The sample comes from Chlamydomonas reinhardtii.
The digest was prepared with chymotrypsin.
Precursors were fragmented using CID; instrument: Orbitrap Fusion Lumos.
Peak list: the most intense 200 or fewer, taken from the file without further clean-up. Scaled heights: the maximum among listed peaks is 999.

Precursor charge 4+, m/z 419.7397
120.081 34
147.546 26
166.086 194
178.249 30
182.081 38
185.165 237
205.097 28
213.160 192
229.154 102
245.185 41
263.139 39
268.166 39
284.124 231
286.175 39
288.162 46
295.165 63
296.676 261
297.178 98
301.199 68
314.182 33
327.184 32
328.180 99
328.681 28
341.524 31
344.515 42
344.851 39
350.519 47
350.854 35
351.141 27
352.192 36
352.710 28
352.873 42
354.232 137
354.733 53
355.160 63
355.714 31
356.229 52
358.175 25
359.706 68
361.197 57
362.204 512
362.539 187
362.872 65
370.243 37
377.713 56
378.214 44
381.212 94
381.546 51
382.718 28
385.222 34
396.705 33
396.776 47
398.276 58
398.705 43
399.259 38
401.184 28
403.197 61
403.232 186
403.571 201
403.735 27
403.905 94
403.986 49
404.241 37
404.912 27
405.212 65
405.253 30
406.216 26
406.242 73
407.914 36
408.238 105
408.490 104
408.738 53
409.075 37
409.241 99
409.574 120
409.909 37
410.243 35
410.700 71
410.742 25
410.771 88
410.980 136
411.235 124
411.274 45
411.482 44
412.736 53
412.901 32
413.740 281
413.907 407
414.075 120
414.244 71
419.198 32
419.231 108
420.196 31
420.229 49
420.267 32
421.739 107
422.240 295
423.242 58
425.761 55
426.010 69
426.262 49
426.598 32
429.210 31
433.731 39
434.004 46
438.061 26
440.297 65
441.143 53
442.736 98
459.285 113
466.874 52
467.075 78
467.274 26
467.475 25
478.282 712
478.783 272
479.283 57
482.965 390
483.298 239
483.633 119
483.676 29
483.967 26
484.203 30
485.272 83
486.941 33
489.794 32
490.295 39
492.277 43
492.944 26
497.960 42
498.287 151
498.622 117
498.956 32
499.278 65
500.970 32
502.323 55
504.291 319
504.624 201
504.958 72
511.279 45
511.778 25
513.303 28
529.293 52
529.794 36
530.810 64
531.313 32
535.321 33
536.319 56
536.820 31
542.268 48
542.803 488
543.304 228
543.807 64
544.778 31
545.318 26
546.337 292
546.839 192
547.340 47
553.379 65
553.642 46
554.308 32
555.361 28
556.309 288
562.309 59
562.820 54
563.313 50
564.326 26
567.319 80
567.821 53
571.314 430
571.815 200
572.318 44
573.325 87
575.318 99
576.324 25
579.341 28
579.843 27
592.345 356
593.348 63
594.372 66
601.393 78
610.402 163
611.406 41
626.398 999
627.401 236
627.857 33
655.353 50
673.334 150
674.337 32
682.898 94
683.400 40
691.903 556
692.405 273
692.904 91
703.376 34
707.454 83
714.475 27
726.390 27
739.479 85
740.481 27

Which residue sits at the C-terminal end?
Phenylalanine (F).

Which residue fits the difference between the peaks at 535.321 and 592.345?
Taking the difference yields 57.024, in agreement with glycine (G), residue mass 57.021.

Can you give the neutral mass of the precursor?
1674.930 Da, which is the difference m/z − 1.00728 multiplied by 4.

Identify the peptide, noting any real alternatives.
VKRDELTLEGIKQF - very high

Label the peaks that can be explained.
478.282 b8 2+
691.903 b12 2+
362.204 b9 3+
542.803 b9 2+
571.314 b10 2+
592.345 y5
504.291 b13 3+
422.240 y3
692.405 b12 2+ iso1
478.783 b8 2+ iso1
296.676 y5 2+
543.304 b9 2+ iso1
504.624 b13 3+ iso1
571.815 b10 2+ iso1
166.086 y1
362.539 b9 3+ iso1
421.739 b7 2+
575.318 y5-NH3
297.178 y5 2+ iso1
682.898 b12-H2O 2+
381.212 b10 3+
692.904 b12 2+ iso2
504.958 b13 3+ iso2
362.872 b9 3+ iso2
405.212 y3-NH3
543.807 b9 2+ iso2
593.348 y5 iso1
562.309 b10-H2O 2+
423.242 y3 iso1
479.283 b8 2+ iso2
361.197 y6 2+
412.736 b7-H2O 2+
381.546 b10 3+ iso1
288.162 y5-NH3 2+
572.318 b10 2+ iso2
683.400 b12-H2O 2+ iso1
268.166 y4 2+
370.243 int(IKQ)
352.192 y6-H2O 2+
703.376 y6-H2O
120.081 F immonium
535.321 y4
627.857 b11 2+
406.216 y3-NH3 iso1
576.324 y5-NH3 iso1

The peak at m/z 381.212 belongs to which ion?
m/z 381.212 = b10 3+; the first 10 residues (VKRDELTLEG), charge 3+.

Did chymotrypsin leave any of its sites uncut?
Yes, 2: after L6 and L8.